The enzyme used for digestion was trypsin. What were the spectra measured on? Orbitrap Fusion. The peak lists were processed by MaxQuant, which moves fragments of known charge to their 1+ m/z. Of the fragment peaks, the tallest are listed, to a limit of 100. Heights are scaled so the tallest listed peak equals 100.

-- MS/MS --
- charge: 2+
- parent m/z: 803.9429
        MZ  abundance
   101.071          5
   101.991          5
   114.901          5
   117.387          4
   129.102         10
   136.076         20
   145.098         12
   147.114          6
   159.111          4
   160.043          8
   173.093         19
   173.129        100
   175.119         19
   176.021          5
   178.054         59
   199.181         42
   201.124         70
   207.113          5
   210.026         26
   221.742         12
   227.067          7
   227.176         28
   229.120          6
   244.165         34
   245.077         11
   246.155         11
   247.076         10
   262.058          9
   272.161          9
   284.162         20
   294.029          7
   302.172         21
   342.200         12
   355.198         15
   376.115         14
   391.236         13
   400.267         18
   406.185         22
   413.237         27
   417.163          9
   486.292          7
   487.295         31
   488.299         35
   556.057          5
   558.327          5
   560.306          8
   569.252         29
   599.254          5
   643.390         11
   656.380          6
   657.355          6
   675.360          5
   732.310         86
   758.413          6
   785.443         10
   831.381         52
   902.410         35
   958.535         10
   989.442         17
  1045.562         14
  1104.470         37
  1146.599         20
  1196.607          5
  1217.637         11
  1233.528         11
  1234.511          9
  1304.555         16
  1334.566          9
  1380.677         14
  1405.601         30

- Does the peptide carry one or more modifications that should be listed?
  No modifications to list.

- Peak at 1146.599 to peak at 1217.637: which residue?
  For a gap of 71.038, the match is alanine (A), with residue mass 71.037.

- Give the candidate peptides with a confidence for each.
  #1 LIYATSSLDSGVPKR [very high, 99%]

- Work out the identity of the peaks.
  Imm-Y 136.076, y(1) 175.119, a(2) 199.181, b(2) 227.176, y(3) 400.267, y(6) 643.390, y(7) 758.413, y(9) 958.535, y(10) 1045.562, y(11) 1146.599, y(12) 1217.637

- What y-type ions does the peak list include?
  y1, y3, y6, y7, y9, y10, y11 and y12.

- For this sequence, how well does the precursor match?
  The m/z calculates to 803.9436, so the error is -0.9 ppm.